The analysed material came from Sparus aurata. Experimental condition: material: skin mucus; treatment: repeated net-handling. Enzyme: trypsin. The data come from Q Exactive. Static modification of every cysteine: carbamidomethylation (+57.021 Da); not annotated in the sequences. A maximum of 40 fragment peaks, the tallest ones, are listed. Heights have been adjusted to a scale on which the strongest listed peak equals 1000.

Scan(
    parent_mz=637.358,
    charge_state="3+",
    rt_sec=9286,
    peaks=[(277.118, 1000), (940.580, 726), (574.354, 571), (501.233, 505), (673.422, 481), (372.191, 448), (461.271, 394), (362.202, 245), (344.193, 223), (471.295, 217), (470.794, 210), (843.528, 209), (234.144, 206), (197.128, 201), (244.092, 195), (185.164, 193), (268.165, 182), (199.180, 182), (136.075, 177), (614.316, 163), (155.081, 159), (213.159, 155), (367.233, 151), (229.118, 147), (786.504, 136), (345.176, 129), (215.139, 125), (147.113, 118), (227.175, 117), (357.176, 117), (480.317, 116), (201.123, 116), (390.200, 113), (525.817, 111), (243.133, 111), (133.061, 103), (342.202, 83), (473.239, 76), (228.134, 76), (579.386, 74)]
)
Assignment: [-17.0265]-QIFELLDQPGLVLVQSK
Estimated confidence: almost certain, 99%
Next best: none in contention
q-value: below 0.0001
From protein: PurE domain-containing protein (PAICS, A0A671TYT7)
Precursor neutral mass: 1909.052 Da
Stretches of unproven order: Q1-F3, L6-Q8
Annotation:
ion	m/z
y1	147.113
internal PG	155.081
internal LV-28	185.164
a2	197.128
internal LL-28	199.180
internal LD-28	201.123
internal LV	213.159
internal EL-28	215.139
internal LL	227.175
internal VQ	228.134
internal LD	229.118
y2	234.144
internal EL	243.133
internal DQ	244.092
internal PGL	268.165
internal FE	277.118
internal LLD	342.202
a3	344.193
y3-17	345.176
internal LDQ	357.176
y3	362.202
internal PGLV	367.233
b3	372.191
internal IFE	390.200
y4	461.271
y9(2+)	470.794
y9(2+) 13C	471.295
a4	473.239
internal PGLVL	480.317
b4	501.233
y10-18(2+)	525.817
y5	574.354
internal PGLVLV	579.386
b5	614.316
y6	673.422
y7	786.504
y8	843.528
y9	940.580